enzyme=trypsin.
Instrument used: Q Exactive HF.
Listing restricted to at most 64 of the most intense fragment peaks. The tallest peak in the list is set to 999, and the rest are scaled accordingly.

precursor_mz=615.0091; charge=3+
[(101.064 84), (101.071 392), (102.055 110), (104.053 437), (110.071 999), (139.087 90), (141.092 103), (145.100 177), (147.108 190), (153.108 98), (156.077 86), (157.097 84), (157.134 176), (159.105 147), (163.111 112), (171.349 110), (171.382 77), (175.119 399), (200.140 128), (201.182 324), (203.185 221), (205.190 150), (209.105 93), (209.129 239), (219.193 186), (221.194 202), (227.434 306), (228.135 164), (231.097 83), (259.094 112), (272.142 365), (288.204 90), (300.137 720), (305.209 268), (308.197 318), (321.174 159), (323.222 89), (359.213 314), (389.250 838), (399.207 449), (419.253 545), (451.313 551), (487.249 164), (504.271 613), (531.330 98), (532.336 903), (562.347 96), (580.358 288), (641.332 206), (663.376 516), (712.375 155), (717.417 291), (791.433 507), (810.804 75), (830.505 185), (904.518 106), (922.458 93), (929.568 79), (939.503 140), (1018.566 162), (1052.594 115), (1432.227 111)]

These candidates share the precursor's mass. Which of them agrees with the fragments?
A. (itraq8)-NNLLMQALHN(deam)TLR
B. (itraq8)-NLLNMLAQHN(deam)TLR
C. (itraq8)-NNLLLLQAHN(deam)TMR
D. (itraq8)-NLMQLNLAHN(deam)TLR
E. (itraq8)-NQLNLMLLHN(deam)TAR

Select D ((itraq8)-NLMQLNLAHN(deam)TLR). The b and y ion matches total 8 for A, 8 for B, 2 for C, 15 for D and 4 for E.

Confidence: 0.99
Ion assignments: Imm-Q 101.071, Imm-M 104.053, Imm-H 110.071, y1 175.119, int. LN-CO 200.140, int. LN 228.135, y2 288.204, whole tag 305.209, y5(2+) 321.174, y3 389.250, b1 419.253, y4-NH3 487.249, y4 504.271, b2 532.336, y5 641.332, b3 663.376, y6 712.375, b4 791.433, b5 904.518, y8-NH3 922.458, y8 939.503, b6 1018.566, y9 1052.594